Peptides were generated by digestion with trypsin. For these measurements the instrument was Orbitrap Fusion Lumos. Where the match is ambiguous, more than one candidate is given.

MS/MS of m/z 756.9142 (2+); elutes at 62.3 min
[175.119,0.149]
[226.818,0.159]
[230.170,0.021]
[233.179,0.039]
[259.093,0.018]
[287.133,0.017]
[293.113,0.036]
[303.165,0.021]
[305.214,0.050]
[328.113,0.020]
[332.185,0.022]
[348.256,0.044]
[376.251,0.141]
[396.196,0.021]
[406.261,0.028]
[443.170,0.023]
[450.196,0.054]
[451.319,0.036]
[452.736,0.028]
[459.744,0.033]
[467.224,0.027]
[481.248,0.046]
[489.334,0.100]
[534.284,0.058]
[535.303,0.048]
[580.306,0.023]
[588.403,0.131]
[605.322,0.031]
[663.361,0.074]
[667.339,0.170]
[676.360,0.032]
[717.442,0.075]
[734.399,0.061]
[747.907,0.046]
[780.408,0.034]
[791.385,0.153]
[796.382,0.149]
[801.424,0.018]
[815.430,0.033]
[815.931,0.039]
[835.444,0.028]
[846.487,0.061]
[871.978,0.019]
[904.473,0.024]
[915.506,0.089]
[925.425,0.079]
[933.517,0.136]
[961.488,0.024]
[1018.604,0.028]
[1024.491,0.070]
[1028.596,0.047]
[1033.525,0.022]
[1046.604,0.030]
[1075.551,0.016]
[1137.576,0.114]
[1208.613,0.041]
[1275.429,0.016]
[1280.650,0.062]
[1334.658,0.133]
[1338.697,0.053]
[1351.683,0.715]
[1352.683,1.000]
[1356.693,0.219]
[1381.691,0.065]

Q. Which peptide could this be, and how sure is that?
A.
- [+304.2071]-ALVQ[+0.9840]ESIYER, probability 0.99

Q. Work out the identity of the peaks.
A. y1 at 175.119, y2-NH3 at 287.133, tag ion at 305.214, a1 at 348.256, b1 at 376.251, y3-NH3 at 450.196, y3 at 467.224, b2 at 489.334, y4 at 580.306, b3 at 588.403, y5 at 667.339, b4 at 717.442, precursor-H2O^2+ at 747.907, y6 at 796.382, b5 at 846.487, b6-H2O at 915.506, y7 at 925.425, b6 at 933.517, a7 at 1018.604, y8 at 1024.491, b7-H2O at 1028.596, b7 at 1046.604, y9 at 1137.576, b9 at 1338.697